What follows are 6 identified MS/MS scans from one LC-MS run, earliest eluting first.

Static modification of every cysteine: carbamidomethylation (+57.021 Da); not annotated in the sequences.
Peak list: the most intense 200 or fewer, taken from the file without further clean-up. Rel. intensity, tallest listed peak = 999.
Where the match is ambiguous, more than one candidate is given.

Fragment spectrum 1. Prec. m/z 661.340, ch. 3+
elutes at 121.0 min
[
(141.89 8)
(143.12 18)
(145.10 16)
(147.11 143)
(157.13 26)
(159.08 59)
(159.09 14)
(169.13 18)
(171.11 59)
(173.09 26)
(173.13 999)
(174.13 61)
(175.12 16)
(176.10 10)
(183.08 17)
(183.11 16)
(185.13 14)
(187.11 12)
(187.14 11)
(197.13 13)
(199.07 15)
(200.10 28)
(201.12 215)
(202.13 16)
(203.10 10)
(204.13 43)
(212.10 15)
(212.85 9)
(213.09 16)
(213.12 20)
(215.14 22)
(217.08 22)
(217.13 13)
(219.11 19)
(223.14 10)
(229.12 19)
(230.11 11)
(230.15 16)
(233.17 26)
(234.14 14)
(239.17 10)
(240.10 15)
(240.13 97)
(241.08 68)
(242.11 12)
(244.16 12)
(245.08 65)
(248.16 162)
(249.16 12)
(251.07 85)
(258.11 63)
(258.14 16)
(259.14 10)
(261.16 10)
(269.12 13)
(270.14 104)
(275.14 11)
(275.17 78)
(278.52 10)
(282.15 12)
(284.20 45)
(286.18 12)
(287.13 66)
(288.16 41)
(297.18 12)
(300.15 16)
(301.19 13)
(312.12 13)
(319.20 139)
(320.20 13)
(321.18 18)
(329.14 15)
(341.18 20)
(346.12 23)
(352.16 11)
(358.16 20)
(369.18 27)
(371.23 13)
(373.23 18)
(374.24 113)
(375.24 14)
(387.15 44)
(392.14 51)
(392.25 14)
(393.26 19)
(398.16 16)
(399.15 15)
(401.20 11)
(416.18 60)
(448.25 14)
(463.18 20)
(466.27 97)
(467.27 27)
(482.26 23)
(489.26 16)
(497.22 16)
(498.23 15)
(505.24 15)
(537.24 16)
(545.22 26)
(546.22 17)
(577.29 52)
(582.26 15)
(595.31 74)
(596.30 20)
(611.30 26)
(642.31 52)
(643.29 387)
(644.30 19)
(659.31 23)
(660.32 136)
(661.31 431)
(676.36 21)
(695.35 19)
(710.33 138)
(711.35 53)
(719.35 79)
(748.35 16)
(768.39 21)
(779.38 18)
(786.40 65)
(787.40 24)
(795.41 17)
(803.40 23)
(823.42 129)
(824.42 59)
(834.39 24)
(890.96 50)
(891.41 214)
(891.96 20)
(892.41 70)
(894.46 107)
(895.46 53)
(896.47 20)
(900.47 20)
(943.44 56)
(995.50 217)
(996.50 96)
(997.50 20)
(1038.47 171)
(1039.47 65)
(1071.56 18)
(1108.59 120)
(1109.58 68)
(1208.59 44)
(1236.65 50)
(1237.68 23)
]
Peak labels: 173.13: a2, 995.50: y9, 201.12: b2, 248.16: y2, 147.11: y1, 319.20: y3, 710.33: y6, 823.42: y7, 1108.59: y10, 894.46: y8, 270.14: b3-H2O, 466.27: y4, 240.13: int EK-H2O, 996.50: y9 iso1, 595.31: y5, 1109.58: y10 iso1, 287.13: int SAQ, 245.08: int DE, 258.11: int QE, 174.13: a2 iso1, 416.18: int SAQE, 824.42: y7 iso1, 159.08: int SA, 577.29: y5-H2O, 392.14: int DEF, 890.96: y16 2+, 387.15: int QEE, 288.16: b3, 200.10: int AQ, 467.27: y4 iso1, 173.09: int TA, 157.13: int AL-CO, 803.40: y14-NH3 2+, 217.08: int DE-CO, 358.16: int LDE, 341.18: b4-H2O, 463.18: int DEFA, 997.50: y9 iso2, 219.11: int FA, 229.12: int LD, 230.15: y2-H2O, 145.10: int TA-CO, 183.11: b2-H2O, 300.15: int ALD, 202.13: b2 iso1, 258.14: int EK, 240.10: int QE-H2O, 329.14: int AQE, 448.25: y4-H2O, 185.13: int AL, 371.23: int EKI, 320.20: y3 iso1, 301.19: y3-H2O, 269.12: int SAQ-H2O, 286.18: int ITA, 249.16: y2 iso1, 401.20: int TALD, 230.11: int QE-CO
Suggested sequence: SLSAQEEKITALDEFATK at M+1 (prob. 90%)
Calculated monoisotopic mass: 1980.0052 Da

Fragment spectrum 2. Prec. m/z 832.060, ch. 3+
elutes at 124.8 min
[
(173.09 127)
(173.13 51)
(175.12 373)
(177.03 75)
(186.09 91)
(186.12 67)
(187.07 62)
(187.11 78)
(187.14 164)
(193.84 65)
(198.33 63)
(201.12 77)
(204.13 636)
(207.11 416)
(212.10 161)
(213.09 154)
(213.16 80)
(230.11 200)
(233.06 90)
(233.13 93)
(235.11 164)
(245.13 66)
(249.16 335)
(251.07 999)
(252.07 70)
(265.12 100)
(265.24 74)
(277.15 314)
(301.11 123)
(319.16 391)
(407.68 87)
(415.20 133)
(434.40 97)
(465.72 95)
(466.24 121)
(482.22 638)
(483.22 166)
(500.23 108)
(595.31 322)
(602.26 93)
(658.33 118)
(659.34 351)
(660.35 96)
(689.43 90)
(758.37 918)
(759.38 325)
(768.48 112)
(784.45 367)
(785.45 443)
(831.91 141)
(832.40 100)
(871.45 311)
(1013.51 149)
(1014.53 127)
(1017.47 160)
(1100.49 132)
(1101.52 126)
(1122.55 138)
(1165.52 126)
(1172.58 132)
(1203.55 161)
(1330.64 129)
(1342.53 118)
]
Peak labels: 758.37: y6, 482.22: y4, 204.13: y2, 207.11: a2, 319.16: y3, 759.38: y6 iso1, 595.31: y5, 871.45: y7, 230.11: int ASA, 483.22: y4 iso1, 235.11: b2, 212.10: int ASA-H2O, 1165.52: b22-NH3 2+, 301.11: int DGQ, 187.11: y2-NH3, 186.12: y2-H2O
Suggested sequence: FSPDGNRFATASADGQIYIYDGK at M+1 (prob. 85%) or FSPDGN[Deamidated]RFATASADGQIYIYDGK (prob. 5%)
Calculated monoisotopic mass: 2492.1608 Da

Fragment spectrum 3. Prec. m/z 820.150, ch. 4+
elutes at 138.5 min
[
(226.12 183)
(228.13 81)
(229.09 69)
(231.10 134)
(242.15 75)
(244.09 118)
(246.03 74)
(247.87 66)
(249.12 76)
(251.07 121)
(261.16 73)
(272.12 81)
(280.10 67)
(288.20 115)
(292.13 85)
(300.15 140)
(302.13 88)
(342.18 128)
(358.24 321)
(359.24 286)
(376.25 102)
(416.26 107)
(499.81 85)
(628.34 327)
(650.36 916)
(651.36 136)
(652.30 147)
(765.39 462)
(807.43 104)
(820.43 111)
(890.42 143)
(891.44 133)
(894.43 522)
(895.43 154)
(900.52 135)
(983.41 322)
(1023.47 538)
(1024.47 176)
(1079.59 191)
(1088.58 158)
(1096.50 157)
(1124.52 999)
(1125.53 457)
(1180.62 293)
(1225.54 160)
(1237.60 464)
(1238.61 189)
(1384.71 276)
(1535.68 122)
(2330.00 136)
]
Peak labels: 1124.52: y9, 650.36: y5, 1023.47: y8, 894.43: y7, 1237.60: y10, 765.39: y6, 1125.53: y9 iso1, 1238.61: y10 iso1, 1024.47: y8 iso1, 895.43: y7 iso1, 890.42: b16 2+, 231.10: int TE, 342.18: int VQN, 244.09: int NE, 288.20: y2, 292.13: int YQ, 228.13: int VQ, 261.16: int LF, 229.09: int NN
Suggested sequence: SVQNHNNKSVNESLNNLFITEEDYQALR at M+1 (prob. 90%)
Calculated monoisotopic mass: 3275.5807 Da

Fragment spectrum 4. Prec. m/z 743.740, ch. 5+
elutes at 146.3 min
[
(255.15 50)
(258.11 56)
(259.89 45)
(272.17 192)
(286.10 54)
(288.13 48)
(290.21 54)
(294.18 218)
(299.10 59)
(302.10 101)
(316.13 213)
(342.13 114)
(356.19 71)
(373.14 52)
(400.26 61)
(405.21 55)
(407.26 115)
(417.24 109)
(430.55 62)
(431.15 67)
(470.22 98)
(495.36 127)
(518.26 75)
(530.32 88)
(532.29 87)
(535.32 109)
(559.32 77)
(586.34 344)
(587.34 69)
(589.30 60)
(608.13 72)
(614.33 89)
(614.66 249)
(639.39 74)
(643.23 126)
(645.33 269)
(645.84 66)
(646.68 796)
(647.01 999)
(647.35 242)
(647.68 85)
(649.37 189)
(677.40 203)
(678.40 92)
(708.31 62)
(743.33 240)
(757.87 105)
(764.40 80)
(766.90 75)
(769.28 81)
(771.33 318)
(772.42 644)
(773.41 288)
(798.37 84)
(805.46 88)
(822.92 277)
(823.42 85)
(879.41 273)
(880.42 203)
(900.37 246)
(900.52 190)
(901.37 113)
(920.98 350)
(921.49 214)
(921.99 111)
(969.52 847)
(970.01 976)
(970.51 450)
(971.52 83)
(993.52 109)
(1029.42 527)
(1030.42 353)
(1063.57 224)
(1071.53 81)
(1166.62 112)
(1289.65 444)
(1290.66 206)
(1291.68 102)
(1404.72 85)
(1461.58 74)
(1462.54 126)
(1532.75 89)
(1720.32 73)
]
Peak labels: 647.01: y16 3+ iso1, 970.01: y16 2+ iso1, 969.52: y16 2+, 646.68: y16 3+, 772.42: y6, 1029.42: b8, 970.51: y16 2+ iso2, 1289.65: y10, 1030.42: b8 iso1, 920.98: y15 2+, 586.34: y4, 771.33: b6, 773.41: y6 iso1, 822.92: y13 2+, 645.33: y10 2+, 614.66: y15 3+ iso1, 900.37: b7, 647.35: y16 3+ iso2, 743.33: a6, 1063.57: y8, 294.18: int PPV, 921.49: y15 2+ iso1, 316.13: int EW, 1290.66: y10 iso1, 272.17: y2, 649.37: int PPVIQN, 643.23: int PEDWD, 407.26: int PPVI, 342.13: int PED, 901.37: b7 iso1, 921.99: y15 2+ iso2, 535.32: int PPVIQ, 757.87: y12-NH3 2+, 1291.68: y10 iso2, 302.10: int DGE, 470.22: b4, 614.33: y15 3+, 532.29: y8 2+, 823.42: y13 2+ iso1, 647.68: y16 3+ iso3, 518.26: int PEYK, 356.19: int IQN, 587.34: y4 iso1, 431.15: int EDW, 645.84: y10 2+ iso1, 430.55: y10 3+, 400.26: y3, 255.15: y2-NH3, 288.13: int EW-CO
Suggested sequence: KPEDWDEEMDGEWEPPVIQNPEYKGEWKPR at M+1 (prob. 90%)
Calculated monoisotopic mass: 3712.6780 Da

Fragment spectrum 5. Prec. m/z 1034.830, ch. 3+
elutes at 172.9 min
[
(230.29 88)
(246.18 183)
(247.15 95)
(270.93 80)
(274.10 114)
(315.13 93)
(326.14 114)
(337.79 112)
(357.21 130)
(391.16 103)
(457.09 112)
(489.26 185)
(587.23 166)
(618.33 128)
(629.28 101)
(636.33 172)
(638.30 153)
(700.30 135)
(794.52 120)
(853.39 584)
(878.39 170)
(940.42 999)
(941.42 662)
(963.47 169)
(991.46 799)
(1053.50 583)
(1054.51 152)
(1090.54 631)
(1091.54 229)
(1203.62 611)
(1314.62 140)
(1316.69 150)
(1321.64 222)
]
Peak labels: 940.42: y8, 941.42: y8 iso1, 1090.54: b10, 1203.62: b11, 853.39: y7, 1053.50: y9, 1091.54: b10 iso1, 489.26: y4, 246.18: y2, 636.33: y5, 878.39: b8, 587.23: int PTDGSE, 1054.51: y9 iso1, 1316.69: b12, 357.21: y3-H2O, 618.33: y5-H2O, 274.10: int TDG, 391.16: int FNE
Suggested sequence: KYPTDGSEIVLLTDGEDNTISGCFNEVK at M+1 (prob. 90%)
Calculated monoisotopic mass: 3100.4547 Da

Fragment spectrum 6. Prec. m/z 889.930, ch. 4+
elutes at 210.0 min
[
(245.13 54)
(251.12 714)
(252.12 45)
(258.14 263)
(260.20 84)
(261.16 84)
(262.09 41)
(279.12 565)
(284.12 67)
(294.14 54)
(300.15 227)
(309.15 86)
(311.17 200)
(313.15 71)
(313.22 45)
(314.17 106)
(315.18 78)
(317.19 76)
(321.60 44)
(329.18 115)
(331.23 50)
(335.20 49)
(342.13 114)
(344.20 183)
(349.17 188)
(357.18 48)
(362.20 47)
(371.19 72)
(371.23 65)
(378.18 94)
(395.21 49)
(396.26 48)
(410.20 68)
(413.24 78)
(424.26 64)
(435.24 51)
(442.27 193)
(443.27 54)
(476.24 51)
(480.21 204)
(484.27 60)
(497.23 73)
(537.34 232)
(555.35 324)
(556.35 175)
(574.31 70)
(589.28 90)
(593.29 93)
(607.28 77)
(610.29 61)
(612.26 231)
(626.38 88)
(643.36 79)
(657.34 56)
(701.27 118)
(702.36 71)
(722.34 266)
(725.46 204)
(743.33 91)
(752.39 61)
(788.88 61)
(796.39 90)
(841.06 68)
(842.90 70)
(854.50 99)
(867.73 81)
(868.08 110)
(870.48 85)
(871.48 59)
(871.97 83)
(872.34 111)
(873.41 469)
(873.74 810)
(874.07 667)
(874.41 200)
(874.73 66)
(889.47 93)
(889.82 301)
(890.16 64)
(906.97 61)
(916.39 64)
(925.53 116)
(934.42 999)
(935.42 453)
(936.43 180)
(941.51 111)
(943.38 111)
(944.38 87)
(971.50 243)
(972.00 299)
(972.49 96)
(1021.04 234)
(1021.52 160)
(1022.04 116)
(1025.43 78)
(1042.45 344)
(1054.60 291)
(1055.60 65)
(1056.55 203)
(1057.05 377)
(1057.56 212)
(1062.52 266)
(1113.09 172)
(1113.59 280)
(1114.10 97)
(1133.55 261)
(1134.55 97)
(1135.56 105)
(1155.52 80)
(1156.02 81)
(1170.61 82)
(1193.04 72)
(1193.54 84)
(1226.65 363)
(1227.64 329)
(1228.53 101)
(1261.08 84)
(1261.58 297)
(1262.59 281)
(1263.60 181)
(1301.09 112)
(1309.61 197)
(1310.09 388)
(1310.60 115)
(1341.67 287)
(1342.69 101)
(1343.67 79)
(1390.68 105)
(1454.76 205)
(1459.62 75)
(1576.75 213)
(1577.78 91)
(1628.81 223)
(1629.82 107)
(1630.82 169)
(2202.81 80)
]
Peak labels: 934.42: y8, 873.74: y23 3+ iso1, 251.12: a2, 874.07: y23 3+ iso2, 279.12: b2, 873.41: y23 3+, 935.42: y8 iso1, 1261.58: y22 2+ iso1, 722.34: y6, 1062.52: y9, 1133.55: y10, 612.26: int PPNTSD, 300.15: int EAV, 1576.75: y13, 480.21: y4, 311.17: int VQT-H2O, 874.41: y23 3+ iso3, 1309.61: y23 2+, 442.27: int VQTI, 349.17: y3, 344.20: int TIF-H2O, 936.43: y8 iso2, 701.27: int PDELMD, 329.18: int VQT, 342.13: int PDE, 1301.09: y23-NH3 2+, 1390.68: y12, 1135.56: y10 iso2, 1134.55: y10 iso1, 378.18: b3, 593.29: y5, 589.28: b5-H2O, 309.15: int PPN, 1261.08: y22 2+, 1156.02: y20 2+ iso1, 1155.52: y20 2+, 607.28: b5, 497.23: int PPNTS, 313.15: int PNT, 702.36: b6-H2O, 841.06: y22 3+, 410.20: int PPNT, 916.39: y8-H2O, 788.88: y13 2+, 443.27: int VQTI iso1, 362.20: int TIF, 252.12: a2 iso1
Suggested sequence: FMVQTIFAPPNTSDMEAVWKEAKPDELMDSK at M+1 (prob. 90%)
Calculated monoisotopic mass: 3554.6772 Da

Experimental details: Sample from Homo sapiens. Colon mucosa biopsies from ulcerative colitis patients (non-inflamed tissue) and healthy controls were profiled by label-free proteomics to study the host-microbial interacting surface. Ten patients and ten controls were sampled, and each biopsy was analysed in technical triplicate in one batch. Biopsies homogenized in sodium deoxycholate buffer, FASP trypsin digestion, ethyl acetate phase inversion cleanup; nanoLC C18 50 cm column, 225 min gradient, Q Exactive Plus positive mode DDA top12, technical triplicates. The sample: material: colon mucosa biopsy (sigmoid); clinical group: ulcerative colitis (non-inflamed tissue); method: nanoLC C18, Q Exactive Plus, positive DDA, label-free. The peptides result from digestion with trypsin. The fragmentation method was HCD.